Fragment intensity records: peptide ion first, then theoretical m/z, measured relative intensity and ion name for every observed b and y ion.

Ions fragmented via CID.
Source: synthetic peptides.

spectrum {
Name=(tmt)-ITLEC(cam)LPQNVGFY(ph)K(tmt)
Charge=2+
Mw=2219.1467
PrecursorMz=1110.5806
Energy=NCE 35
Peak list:
343.2543 / 8 b1
376.2757 / 9 y1
444.3019 / 11 b2
557.3860 / 12 b3
582.7863 / 1 y7²⁺
619.3054 / 8 y2
631.3126 / 2 y8²⁺
686.4286 / 29 b4
687.8547 / 9 y9²⁺
766.3738 / 12 y3
767.8700 / 2 y10²⁺
823.3953 / 60 y4
832.3913 / 2 y11²⁺
846.4592 / 46 b5
888.9333 / 4 y12²⁺
922.4637 / 22 y5
939.4572 / 4 y13²⁺
959.5433 / 89 b6
1036.5066 / 24 y6
1056.5961 / 24 b7
1164.5652 / 14 y7
1184.6547 / 14 b8
1261.6179 / 100 y8
1298.6976 / 16 b9
1374.7020 / 11 y9
1397.7660 / 38 b10
1454.7875 / 9 b11
1534.7327 / 5 y10
1601.8558 / 6 b12
1663.7753 / 4 y11
1776.8594 / 3 y12
1844.8855 / 4 b13
1877.9070 / 7 y13
}

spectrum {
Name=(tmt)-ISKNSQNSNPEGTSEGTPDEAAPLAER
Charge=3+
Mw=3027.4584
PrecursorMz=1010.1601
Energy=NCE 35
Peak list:
375.1987 / 12 y3
444.2610 / 2 b6²⁺
488.2827 / 6 y4
501.2825 / 8 b7²⁺
534.7697 / 6 y10²⁺
544.7985 / 4 b8²⁺
558.3813 / 4 b3
585.3355 / 61 y5
601.8200 / 12 b9²⁺
613.8042 / 6 y12²⁺
656.3726 / 18 y6
672.4242 / 8 b4
714.8677 / 24 b11²⁺
727.4097 / 10 y7
743.3784 / 8 b12²⁺
759.4562 / 8 b5
772.3654 / 10 y15²⁺
793.9022 / 20 b13²⁺
800.8761 / 4 y16²⁺
837.4182 / 6 b14²⁺
856.4523 / 12 y8
865.3974 / 6 y17²⁺
887.5148 / 24 b6
901.9395 / 33 b15²⁺
913.9238 / 73 y18²⁺
930.4503 / 16 b16²⁺
971.4792 / 47 y9
980.9741 / 82 b17²⁺
1001.5577 / 37 b7
1014.4612 / 2 y20²⁺
1029.5005 / 6 b18²⁺
1068.5320 / 100 y10
1071.4827 / 8 y21²⁺
1087.0139 / 4 b19²⁺
1088.5897 / 6 b8
1135.5120 / 4 y22²⁺
1151.5353 / 16 b20²⁺
1169.5797 / 16 y11
1179.0281 / 10 y23²⁺
1187.0538 / 22 b21²⁺
1202.6327 / 53 b9
1222.5724 / 39 b22²⁺
1226.6012 / 31 y12
1236.0494 / 24 y24²⁺
1327.6407 / 10 b24²⁺
1355.6438 / 12 y13
1363.1593 / 10 b25²⁺
1427.6807 / 27 b26²⁺
1428.7280 / 31 b11
1442.6758 / 16 y14
1485.7495 / 4 b12
1543.7235 / 4 y15
1586.7971 / 4 b13
1600.7449 / 10 y16
1826.8403 / 10 y18
}

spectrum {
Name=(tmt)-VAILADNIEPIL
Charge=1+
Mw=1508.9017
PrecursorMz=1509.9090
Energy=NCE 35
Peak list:
513.3598 / 14 b3
626.4438 / 27 b4
697.4810 / 37 b5
698.4083 / 3 y6
812.5079 / 85 b6
813.4352 / 5 y7
884.4724 / 1 y8
926.5508 / 28 b7
997.5565 / 2 y9
1039.6349 / 36 b8
1168.6775 / 100 b9
1181.6776 / 3 y11
1265.7302 / 10 b10
1378.8143 / 44 b11
}

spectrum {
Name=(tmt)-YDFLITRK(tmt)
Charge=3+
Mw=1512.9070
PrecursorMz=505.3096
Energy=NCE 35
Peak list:
188.6415 / 10 y1²⁺
266.6920 / 4 y2²⁺
317.2159 / 10 y3²⁺
373.7579 / 17 y4²⁺
376.2757 / 87 y1
393.2336 / 50 b1
430.3000 / 13 y5²⁺
508.2605 / 26 b2
532.3768 / 3 y2
561.3477 / 26 y7²⁺
569.8265 / 36 b7²⁺
633.4245 / 8 y3
655.3289 / 64 b3
746.5086 / 6 y4
768.4130 / 100 b4
859.5927 / 1 y5
881.4970 / 24 b5
982.5447 / 5 b6
}

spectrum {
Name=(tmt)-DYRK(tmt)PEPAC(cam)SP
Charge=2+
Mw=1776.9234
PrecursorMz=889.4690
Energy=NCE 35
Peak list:
345.1971 / 5 b1
531.2231 / 5 y5
559.8398 / 1 b5²⁺
624.3611 / 17 b6²⁺
635.8424 / 2 y9²⁺
660.2657 / 6 y6
664.3616 / 3 b3
672.8875 / 2 b7²⁺
708.4060 / 7 b8²⁺
717.3741 / 100 y10²⁺
757.3185 / 3 y7
788.4213 / 6 b9²⁺
831.9373 / 18 b10²⁺
1021.6195 / 4 b4
1114.5764 / 4 y8
1247.7148 / 10 b6
1415.8047 / 1 b8
1433.7408 / 6 y10
}

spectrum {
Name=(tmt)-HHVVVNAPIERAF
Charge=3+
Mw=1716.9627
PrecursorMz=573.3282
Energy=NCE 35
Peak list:
252.6477 / 10 b2²⁺
302.1819 / 30 b3²⁺
351.7161 / 39 b4²⁺
367.2291 / 23 b1
393.2245 / 3 y3
401.2503 / 25 b5²⁺
402.2242 / 4 y7²⁺
458.2717 / 35 b6²⁺
459.2456 / 20 y8²⁺
493.7903 / 100 b7²⁺
504.2880 / 19 b2
508.7798 / 6 y9²⁺
522.2671 / 7 y4
542.3167 / 26 b8²⁺
558.3140 / 20 y10²⁺
598.8587 / 1 b9²⁺
603.3564 / 10 b3
607.8482 / 1 y11²⁺
635.3511 / 4 y5
663.3800 / 3 b10²⁺
676.3777 / 3 y12²⁺
702.4249 / 9 b4
732.4039 / 72 y6
741.4305 / 1 b11²⁺
776.9491 / 3 b12²⁺
801.4933 / 7 b5
803.4410 / 12 y7
915.5362 / 3 b6
917.4839 / 20 y8
986.5733 / 6 b7
1016.5524 / 10 y9
1115.6207 / 7 y10
}

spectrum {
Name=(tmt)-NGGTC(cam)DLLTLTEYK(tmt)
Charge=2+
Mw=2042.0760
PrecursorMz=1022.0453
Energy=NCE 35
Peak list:
344.2131 / 7 b1
376.2757 / 14 y1
401.2346 / 4 b2
458.2561 / 4 b3
539.3391 / 37 y2
559.3038 / 5 b4
668.3817 / 15 y3
719.3344 / 4 b5
769.4293 / 41 y4
834.3613 / 100 b6
882.5134 / 25 y5
947.4454 / 31 b7
983.5611 / 45 y6
1060.5294 / 35 b8
1096.6451 / 22 y7
1161.5771 / 15 b9
1209.7292 / 67 y8
1274.6613 / 12 b10
1324.7561 / 7 y9
1375.7089 / 7 b11
1484.7867 / 5 y10
1504.7515 / 12 b12
1585.8345 / 3 y11
1642.8560 / 3 y12
1667.8148 / 7 b13
1699.8774 / 9 y13
}

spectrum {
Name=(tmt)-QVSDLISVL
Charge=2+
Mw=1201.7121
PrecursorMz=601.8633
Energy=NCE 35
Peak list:
318.2024 / 25 y3
772.4402 / 25 b5
885.5243 / 100 b6
972.5563 / 25 b7
}

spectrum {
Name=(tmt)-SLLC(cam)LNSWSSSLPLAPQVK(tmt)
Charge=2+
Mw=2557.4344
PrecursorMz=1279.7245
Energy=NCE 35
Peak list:
376.2757 / 7 y1
430.2863 / 5 b2
475.3441 / 11 y2
543.3704 / 7 b3
603.4027 / 2 y3
700.4555 / 91 y4
703.4010 / 15 b4
771.4926 / 20 y5
816.4851 / 8 b5
884.5767 / 3 y6
930.5280 / 17 b6
981.6295 / 100 y7
1017.5601 / 13 b7
1094.7135 / 9 y8
1181.7455 / 6 y9
1203.6394 / 16 b8
1268.7776 / 5 y10
1290.6714 / 6 b9
1355.8096 / 13 y11
1377.7034 / 9 b10
1464.7355 / 21 b11
1541.8889 / 8 y12
1577.8195 / 47 b12
1628.9209 / 7 y13
1742.9639 / 6 y14
1787.9563 / 16 b14
1856.0480 / 2 y15
1858.9934 / 36 b15
}

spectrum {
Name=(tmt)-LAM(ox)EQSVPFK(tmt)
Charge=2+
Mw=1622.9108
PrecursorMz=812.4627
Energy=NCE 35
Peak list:
343.2543 / 8 b1
376.2757 / 11 y1
414.2914 / 7 b2
523.3442 / 3 y2
561.3268 / 3 b3
620.3969 / 100 y3
690.3694 / 6 b4
719.4653 / 8 y4
806.4974 / 2 y5
818.4280 / 2 b5
905.4600 / 9 b6
934.5559 / 8 y6
1004.5284 / 35 b7
1063.5985 / 5 y7
1210.6339 / 3 y8
1248.6495 / 4 b9
1281.6710 / 6 y9
}